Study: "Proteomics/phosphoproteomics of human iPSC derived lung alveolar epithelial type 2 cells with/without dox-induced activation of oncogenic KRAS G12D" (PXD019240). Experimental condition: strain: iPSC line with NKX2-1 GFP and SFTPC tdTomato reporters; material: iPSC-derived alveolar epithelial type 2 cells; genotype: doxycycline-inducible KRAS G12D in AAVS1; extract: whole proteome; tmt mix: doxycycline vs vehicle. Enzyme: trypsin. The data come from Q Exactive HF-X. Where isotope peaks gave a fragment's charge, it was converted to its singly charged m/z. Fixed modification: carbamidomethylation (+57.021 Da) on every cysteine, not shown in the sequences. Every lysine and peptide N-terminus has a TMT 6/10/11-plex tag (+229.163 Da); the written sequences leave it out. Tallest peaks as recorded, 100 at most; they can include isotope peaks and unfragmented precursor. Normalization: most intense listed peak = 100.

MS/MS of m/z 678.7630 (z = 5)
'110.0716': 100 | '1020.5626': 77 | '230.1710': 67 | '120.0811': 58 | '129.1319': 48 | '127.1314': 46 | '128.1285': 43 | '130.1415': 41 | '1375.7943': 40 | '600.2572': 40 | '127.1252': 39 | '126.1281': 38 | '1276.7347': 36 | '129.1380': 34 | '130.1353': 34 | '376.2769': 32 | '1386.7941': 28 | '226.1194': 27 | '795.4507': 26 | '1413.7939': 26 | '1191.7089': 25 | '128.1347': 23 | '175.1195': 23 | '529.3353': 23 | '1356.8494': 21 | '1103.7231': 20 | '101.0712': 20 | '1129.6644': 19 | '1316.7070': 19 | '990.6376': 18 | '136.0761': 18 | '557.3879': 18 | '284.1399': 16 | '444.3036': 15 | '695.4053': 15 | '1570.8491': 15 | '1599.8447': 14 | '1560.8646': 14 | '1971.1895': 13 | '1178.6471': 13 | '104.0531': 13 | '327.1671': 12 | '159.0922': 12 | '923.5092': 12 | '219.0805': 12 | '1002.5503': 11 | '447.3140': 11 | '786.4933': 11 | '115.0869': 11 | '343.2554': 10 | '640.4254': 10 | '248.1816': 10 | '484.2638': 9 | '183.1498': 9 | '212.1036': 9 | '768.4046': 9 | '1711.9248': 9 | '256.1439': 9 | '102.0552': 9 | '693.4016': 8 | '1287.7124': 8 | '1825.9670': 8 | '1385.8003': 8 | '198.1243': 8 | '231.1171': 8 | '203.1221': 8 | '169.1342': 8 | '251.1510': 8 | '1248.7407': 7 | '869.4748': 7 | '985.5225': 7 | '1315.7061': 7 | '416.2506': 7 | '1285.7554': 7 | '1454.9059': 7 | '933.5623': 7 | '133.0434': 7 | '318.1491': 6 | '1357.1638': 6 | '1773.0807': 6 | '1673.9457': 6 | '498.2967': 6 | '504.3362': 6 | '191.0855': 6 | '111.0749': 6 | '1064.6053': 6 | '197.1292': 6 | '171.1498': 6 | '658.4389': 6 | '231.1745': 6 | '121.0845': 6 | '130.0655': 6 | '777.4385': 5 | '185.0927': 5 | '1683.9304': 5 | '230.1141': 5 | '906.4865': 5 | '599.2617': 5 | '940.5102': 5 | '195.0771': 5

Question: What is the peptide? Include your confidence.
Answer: LTITQFMNHPWINQSMVVPQTPLHTAR - firm, 99%

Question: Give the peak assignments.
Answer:
imm Q: 101.07
imm M: 104.05
imm H: 110.07
imm H iso1: 111.07
imm F: 120.08
imm F iso1: 121.08
reporter ion: 126.13
reporter ion: 127.13
reporter ion: 127.13
reporter ion: 128.13
reporter ion: 128.13
reporter ion: 129.13
reporter ion: 129.14
reporter ion: 130.14
reporter ion: 130.14
imm W: 159.09
y1: 175.12
cleaved tag: 230.17
cleaved tag iso1: 231.17
internal SMV: 318.15
internal PQT: 327.17
b1: 343.26
b2: 444.30
y4: 484.26
b3: 557.39
b4-H2O: 640.43
b4: 658.44
y7-H2O: 777.44
b5: 786.49
y7: 795.45
y8-NH3: 906.49
y8: 923.51
b6: 933.56
y9-H2O: 1002.55
y9: 1020.56
b7: 1064.61
b8: 1178.65
a9: 1287.71
b9: 1315.71
a12: 1683.93
b12: 1711.92
b13: 1825.97

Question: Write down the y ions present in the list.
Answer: y1, y4, y7, y8 and y9.

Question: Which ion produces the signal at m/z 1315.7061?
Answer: That peak, m/z 1315.7061, is b9: the first 9 residues (LTITQFMNH), charge 1+.

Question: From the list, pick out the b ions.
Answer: b1, b2, b3, b4, b5, b6, b7, b8, b9, b12 and b13.